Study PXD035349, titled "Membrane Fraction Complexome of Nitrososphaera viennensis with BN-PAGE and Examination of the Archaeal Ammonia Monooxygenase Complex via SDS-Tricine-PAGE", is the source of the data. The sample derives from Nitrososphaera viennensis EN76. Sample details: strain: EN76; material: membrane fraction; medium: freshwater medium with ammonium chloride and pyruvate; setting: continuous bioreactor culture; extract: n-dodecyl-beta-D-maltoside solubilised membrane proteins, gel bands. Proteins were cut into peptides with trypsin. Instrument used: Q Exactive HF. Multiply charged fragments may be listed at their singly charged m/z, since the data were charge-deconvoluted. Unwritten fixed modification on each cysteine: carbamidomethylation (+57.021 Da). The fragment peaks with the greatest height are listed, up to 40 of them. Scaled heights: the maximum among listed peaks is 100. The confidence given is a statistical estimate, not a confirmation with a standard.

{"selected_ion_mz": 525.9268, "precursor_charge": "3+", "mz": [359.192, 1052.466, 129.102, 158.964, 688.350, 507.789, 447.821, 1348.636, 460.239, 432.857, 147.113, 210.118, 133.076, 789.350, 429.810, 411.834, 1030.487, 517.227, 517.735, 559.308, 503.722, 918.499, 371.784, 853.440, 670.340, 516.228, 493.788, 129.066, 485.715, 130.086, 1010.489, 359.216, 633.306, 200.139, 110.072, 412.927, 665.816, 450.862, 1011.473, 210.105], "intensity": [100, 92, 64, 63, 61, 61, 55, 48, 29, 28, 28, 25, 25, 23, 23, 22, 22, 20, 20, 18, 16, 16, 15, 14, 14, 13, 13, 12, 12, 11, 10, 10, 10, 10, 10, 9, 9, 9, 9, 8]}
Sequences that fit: {"AGVGDKM[Oxidation]NVEVTPDK": "confident, 99%"}
PTMs: oxidation on M7; Formula: C65H110N18O25S; Calculated mass: 1574.7610 Da; Explained intensity: 42%; Protein: Peptidyl-prolyl cis-trans isomerase (NVIE_012080, A0A060HPH9); Position in protein: 58-72; Protein's organism: Nitrososphaera viennensis; Precursor neutral mass: 1574.759 Da
What each peak is: b2 (129.066); y1-H2O (129.102); y1-NH3 (130.086); y1 (147.113); a3 (200.139); y3 (359.192); y4 (460.239); y5 (559.308); y12-H2O(2+) (665.816); y6-H2O (670.340); y6 (688.350); b8 (789.350); y9-H2O (1030.487); y12 (1348.636)